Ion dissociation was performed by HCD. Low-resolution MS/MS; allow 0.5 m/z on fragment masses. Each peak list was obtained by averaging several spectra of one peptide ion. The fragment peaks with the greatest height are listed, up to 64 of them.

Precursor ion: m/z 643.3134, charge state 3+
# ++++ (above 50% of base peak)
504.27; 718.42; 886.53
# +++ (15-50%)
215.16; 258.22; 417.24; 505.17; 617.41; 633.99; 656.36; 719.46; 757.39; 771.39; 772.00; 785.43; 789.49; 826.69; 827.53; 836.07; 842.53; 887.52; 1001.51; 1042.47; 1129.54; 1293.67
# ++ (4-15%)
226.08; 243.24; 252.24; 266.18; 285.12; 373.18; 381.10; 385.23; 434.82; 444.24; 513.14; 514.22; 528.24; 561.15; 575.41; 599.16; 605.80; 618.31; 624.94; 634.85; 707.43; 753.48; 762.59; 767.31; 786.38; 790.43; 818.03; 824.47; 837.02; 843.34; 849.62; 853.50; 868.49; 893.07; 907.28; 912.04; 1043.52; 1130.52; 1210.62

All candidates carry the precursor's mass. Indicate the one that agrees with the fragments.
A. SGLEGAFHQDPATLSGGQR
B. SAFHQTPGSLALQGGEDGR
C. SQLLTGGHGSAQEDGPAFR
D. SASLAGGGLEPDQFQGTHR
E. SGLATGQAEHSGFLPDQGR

Candidate A: SGLEGAFHQDPATLSGGQR. b and y ions matched: 19 for A, 6 for B, 3 for C, 3 for D and 2 for E.

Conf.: near certain, 99%
Ions assigned: y_4 at 417.24, y_5 +S at 504.27, y_6 +L at 617.41, y_7 +T at 718.42, y_8 +A at 789.49, y_9 +P at 886.53, y_10 +D at 1001.51, y_11 +Q at 1129.54, y_12^2+ +H at 633.99, y_13^2+ +F at 707.43, y_16^2+ +EGA at 836.07, b_3 +SGL at 258.22, b_5 +EG at 444.24, b_10 at 1042.47, b_12 +PA at 1210.62, b_12^2+ at 605.80, b_13^2+ +T at 656.36, y_12-H2O^2+ at 624.94, y_15-H2O^2+ at 762.59, b_18-H2O^2+ or y_9-H2O at 868.49, y_5 isotope at 505.17, y_6 isotope at 618.31, y_7 isotope at 719.46, y_8 isotope at 790.43, y_9 isotope at 887.52, b_10 isotope at 1043.52, y_11 isotope at 1130.52